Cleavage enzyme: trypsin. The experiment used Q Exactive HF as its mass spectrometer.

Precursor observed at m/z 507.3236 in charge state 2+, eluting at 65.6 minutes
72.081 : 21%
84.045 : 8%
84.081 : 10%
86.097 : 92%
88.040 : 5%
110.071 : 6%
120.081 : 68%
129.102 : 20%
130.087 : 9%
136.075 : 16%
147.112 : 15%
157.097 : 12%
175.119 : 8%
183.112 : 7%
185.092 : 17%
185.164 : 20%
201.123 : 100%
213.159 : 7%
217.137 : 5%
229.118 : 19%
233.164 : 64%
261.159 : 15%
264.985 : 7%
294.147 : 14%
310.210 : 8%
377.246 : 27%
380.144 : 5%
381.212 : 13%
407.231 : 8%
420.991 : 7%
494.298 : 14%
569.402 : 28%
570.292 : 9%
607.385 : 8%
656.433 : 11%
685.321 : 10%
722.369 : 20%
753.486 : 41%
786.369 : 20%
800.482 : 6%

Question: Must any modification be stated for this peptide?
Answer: The answer is no.

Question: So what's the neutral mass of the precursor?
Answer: Computed: 1012.633 Da. Method: (m/z − 1.00728) × 2.

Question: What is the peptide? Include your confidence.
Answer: FLPSPVIIK
ID confidence: 0.99

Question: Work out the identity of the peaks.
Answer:
* 147.112 = y1
* 569.402 = y5
* 656.433 = y6
* 753.486 = y7
* 377.246 = y7^2
* 261.159 = b2
* 129.102 = y1-18
* 130.087 = y1-17
* 233.164 = a2
* 157.097 = int. PS-28
* 185.092 = int. PS
* 185.164 = int. VI-28
* 213.159 = int. VI
* 310.210 = int. PVI
* 381.212 = int. PSPV
* 494.298 = int. PSPVI
* 607.385 = int. PSPVII
* 72.081 = Imm-V
* 84.081 = Imm-K-17
* 86.097 = Imm-L/I
* 120.081 = Imm-F

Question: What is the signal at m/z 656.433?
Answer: That's y6 at m/z 656.433, in other words the last 6 residues (SPVIIK), charge 1+.

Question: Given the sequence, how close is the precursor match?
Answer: m/z calculated: 507.3233. Resulting error: +0.5 ppm.

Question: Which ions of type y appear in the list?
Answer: y1, y5, y6 and y7.